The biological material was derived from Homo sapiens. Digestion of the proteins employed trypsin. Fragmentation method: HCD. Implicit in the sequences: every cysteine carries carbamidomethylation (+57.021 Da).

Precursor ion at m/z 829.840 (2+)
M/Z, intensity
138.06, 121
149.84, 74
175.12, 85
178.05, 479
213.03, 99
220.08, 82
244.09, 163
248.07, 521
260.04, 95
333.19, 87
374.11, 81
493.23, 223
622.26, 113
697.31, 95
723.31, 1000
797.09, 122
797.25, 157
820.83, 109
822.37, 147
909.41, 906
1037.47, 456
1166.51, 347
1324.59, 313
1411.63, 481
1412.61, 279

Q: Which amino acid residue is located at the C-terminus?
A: Arginine, R.

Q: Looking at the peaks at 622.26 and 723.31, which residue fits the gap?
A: The gap amounts to 101.05; the matching residue is threonine (T) at residue mass 101.05.

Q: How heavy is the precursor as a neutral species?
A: The value is 1657.665 Da, the product of (m/z − 1.00728) and 2.

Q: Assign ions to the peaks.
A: y1 = 175.12, y3 = 333.19, y4 = 493.23, y5 = 622.26, y6 = 723.31, y7 = 822.37, y8 = 909.41, y9 = 1037.47, y10 = 1166.51, y12 = 1324.59, y13 = 1411.63, b2 = 248.07, y13-H2O²⁺ = 697.31, b4-H2O = 374.11, a2 = 220.08, precursor-H2O²⁺ = 820.83

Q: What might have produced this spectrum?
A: SCSGTEQSVTECASR
Match confidence: 0.99